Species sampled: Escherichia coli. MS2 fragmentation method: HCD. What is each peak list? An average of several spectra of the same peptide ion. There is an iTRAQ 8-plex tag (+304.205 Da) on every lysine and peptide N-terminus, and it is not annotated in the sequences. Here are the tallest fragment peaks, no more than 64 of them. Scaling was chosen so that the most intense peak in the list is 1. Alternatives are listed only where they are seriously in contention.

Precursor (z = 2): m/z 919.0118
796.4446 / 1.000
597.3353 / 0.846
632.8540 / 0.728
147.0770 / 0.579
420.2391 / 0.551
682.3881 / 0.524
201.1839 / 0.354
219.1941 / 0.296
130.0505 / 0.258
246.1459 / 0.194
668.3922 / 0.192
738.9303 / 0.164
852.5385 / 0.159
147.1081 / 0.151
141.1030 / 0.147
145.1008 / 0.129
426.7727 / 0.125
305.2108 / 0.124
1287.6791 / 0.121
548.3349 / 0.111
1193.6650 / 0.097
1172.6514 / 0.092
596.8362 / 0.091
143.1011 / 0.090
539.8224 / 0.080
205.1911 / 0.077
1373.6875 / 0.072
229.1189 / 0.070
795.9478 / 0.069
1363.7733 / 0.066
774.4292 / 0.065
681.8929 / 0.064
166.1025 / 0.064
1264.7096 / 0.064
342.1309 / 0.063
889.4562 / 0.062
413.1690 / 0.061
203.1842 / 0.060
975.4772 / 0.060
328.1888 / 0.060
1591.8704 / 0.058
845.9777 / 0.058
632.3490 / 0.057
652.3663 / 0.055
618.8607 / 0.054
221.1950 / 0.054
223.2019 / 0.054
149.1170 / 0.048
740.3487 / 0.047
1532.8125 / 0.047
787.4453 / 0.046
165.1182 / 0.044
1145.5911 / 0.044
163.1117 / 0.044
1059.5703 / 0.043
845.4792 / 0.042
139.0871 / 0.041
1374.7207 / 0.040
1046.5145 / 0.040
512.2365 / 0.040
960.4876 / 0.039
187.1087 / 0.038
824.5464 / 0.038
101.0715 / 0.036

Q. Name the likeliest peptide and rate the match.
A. DKPEDAVLDVQ, 99%

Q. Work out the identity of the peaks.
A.
  101.0715 immonium Q
  130.0505 y(1)-NH3
  147.0770 y(1)
  229.1189 y(2)-NH3
  246.1459 y(2)
  305.2108 cleaved tag
  328.1888 internal VLD
  342.1309 internal PED
  413.1690 internal PEDA
  420.2391 b(1)
  512.2365 internal PEDAV
  597.3353 b(5) 2+
  632.8540 b(6) 2+
  682.3881 b(7) 2+
  738.9303 b(8) 2+
  774.4292 internal KPED
  787.4453 b(9)-H2O 2+
  796.4446 b(9) 2+
  824.5464 a(2)
  845.9777 b(10) 2+
  852.5385 b(2)
  1193.6650 b(5)
  1264.7096 b(6)
  1363.7733 b(7)
  1591.8704 b(9)

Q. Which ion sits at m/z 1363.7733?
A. The peak at m/z 1363.7733 is the ion b(7), which here means the first 7 residues (DKPEDAV), charge 1+.

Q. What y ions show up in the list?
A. y1 and y2.